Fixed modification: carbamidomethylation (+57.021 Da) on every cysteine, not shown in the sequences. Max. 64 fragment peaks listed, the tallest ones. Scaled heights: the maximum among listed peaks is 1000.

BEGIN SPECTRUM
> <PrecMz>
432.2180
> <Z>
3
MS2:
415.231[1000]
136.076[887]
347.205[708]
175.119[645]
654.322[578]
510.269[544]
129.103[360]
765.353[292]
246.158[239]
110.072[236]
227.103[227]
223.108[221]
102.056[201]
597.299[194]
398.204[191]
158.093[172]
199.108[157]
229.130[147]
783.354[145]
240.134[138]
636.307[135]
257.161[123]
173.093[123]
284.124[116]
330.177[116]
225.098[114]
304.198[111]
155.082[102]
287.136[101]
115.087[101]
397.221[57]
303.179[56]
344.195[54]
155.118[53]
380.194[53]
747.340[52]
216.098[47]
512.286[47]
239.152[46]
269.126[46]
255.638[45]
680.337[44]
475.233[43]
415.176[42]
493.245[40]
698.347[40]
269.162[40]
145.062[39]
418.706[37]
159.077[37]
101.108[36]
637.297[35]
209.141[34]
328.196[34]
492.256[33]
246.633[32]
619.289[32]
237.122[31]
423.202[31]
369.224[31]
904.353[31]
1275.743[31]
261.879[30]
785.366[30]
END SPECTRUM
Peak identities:
m/z 415.231: b_4
m/z 136.076: Imm-Y
m/z 347.205: y_3
m/z 175.119: y_1
m/z 654.322: y_6
m/z 510.269: y_4
m/z 765.353: y_7-H2O
m/z 246.158: y_2
m/z 227.103: internal-PE
m/z 102.056: Imm-E
m/z 597.299: y_5
m/z 398.204: b_4-NH3
m/z 158.093: y_1-NH3
m/z 199.108: internal-PE-CO
m/z 229.130: y_2-NH3
m/z 783.354: y_7
m/z 240.134: b_2-NH3
m/z 636.307: y_6-H2O
m/z 257.161: b_2
m/z 173.093: internal-TA
m/z 284.124: internal-PEG
m/z 330.177: y_3-NH3
m/z 155.082: internal-TA-H2O
m/z 287.136: internal-QSA
m/z 397.221: b_4-H2O
m/z 344.195: b_3
m/z 216.098: internal-QS
m/z 512.286: b_5
m/z 239.152: b_2-H2O
m/z 269.126: internal-QSA-H2O
m/z 255.638: y_4²⁺
m/z 680.337: b_7-H2O
m/z 493.245: y_4-NH3
m/z 698.347: b_7
m/z 145.062: internal-GS
m/z 159.077: internal-SA
m/z 101.108: a_1
m/z 637.297: y_6-NH3
m/z 492.256: y_4-H2O
m/z 246.633: y_4-H2O²⁺
Proposed peptides:
- KQSAPEGSYTAR	firm
Mass error: +0.6 ppm
From protein: Histidine biosynthesis trifunctional protein (his-3, P07685)
Observed mass: 1293.632 Da

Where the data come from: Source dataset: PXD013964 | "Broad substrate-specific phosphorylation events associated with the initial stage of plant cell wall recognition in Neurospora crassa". Sample origin: Neurospora crassa. Sample details: strain: FGSC 2489; genotype: wild type; medium: Vogel's salts, pre-grown on 2% sucrose; treatment: cellobiose; dose: 0.5%; time: 2 minute. The protease here was trypsin. Run on Q Exactive.